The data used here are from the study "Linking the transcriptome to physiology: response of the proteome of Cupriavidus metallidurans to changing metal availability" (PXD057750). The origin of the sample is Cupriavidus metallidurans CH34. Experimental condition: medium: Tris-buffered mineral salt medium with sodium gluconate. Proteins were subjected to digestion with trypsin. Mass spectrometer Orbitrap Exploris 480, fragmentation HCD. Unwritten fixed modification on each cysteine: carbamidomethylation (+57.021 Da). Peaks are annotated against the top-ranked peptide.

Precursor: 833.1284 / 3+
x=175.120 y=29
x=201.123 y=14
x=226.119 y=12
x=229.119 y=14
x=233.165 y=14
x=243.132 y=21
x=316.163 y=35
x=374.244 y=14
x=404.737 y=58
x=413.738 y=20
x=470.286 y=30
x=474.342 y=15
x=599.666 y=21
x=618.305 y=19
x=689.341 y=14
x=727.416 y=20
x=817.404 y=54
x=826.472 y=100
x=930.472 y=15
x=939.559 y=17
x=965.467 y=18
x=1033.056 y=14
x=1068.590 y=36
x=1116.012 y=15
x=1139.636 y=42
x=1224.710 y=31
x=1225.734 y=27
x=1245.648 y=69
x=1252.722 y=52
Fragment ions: y4 (374.244); y6 (618.305); y7 (689.341); y9 (817.404); y10 (930.472); y13 (1245.648); b7 (727.416); b8 (826.472); b8 2+ (413.738); b9 (939.559); b9 2+ (470.286); b10 (1068.590); b11 (1139.636); b12 (1252.722); y2-NH3 (201.123); b8-H2O 2+ (404.737); internal EV (229.119); internal LE (243.132); internal PAF (316.163)
Best hit: RLGAEVTVLEALPAFLGAADEGVAK (high)
Formula: C112H185N29O35; Bond coverage: 11 of 24; Species: Cupriavidus metallidurans; Precursor neutral mass: 2496.363 Da; Order taken from the database: R1-T7, P13-F15, G17-A18, D20-E21, G22-K25